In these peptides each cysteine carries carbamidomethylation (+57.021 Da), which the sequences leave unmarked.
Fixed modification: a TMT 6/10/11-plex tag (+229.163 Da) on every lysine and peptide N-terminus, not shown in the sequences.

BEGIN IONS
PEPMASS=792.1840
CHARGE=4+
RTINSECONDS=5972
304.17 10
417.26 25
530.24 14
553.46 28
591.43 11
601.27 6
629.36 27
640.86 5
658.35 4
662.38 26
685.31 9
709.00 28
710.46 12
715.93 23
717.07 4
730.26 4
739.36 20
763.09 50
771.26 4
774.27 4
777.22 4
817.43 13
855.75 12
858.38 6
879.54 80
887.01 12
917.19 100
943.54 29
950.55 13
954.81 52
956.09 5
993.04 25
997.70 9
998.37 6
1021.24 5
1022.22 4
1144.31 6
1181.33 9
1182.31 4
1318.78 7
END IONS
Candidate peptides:
- YQNLKPIGSGAQGIVCAAYDAILER, 99%
Molecular formula: C135[13C]8H231N35[15N]2O41S | Theoretical neutral mass: 3164.7058 Da | Share of listed intensity explained: 55% | Bonds covered: 12 of 24 | Protein: Mitogen-activated protein kinase 8 (Mapk8, Q91Y86) | Protein positions: 26-50 | Organism: Mus musculus
Identified fragments: {"304.17": "y2", "417.26": "y3", "530.24": "y4", "553.46": "b5++", "591.43": "y10++", "601.27": "y5", "640.86": "y11++", "658.35": "b7++", "858.38": "b12++", "879.54": "y7", "887.01": "b13++", "917.19": "y18-H2O++", "943.54": "b14++", "950.55": "y8", "993.04": "b15++", "1144.31": "b18++", "1181.33": "y10", "1182.31": "y10 iso1", "1318.78": "b21++"}

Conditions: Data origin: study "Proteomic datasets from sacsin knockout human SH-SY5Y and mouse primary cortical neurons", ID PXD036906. Sample from Mus musculus. Proteins were cut into peptides with trypsin. Peptide fragmentation: CID. Fragment m/z values are accurate only to about 0.5.